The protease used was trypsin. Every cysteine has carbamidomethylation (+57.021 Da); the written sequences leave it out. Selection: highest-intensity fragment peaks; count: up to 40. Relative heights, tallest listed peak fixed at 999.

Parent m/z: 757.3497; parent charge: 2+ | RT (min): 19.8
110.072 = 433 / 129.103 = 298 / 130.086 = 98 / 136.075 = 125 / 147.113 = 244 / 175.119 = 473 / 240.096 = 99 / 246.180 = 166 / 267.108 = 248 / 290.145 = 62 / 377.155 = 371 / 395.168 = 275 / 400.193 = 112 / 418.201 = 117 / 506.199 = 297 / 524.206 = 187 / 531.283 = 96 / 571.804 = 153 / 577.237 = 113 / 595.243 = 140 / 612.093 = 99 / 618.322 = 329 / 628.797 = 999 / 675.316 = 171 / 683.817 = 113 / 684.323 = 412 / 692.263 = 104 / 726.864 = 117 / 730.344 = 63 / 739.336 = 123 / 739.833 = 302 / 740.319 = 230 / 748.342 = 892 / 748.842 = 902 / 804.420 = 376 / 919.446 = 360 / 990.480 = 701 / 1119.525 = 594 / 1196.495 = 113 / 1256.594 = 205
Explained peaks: Imm-H (110.07), y1+ (175.12), b2-H2O+ (240.10), HE internal (267.11), y2+ (290.15), b3-H2O+ (377.16), b3+ (395.17), y3-H2O+ (400.19), y3+ (418.20), b4-H2O+ (506.20), b4+ (524.21), y4+ (531.28), b5-H2O+ (577.24), b5+ (595.24), y5+ (618.32), y11++ (628.80), y12-H2O++ (683.82), y12-NH3++ (684.32), b6-H2O+ (692.26), precursor-H2O++ (748.34), precursor-NH3++ (748.84), y7+ (804.42), y8+ (919.45), y9+ (990.48), y10+ (1119.53), y11+ (1256.59)
Rank 1: EQHEADSVSLQDR
Posterior probability: 0.99
Theoretical neutral mass: 1512.6805 Da
Precursor error: +2.9 ppm
Explained intensity: 80%
Bond coverage: 10 of 12
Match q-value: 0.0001
Precursor neutral mass: 1512.685 Da
Residues the ladder does not order: E1-Q2, S7-V8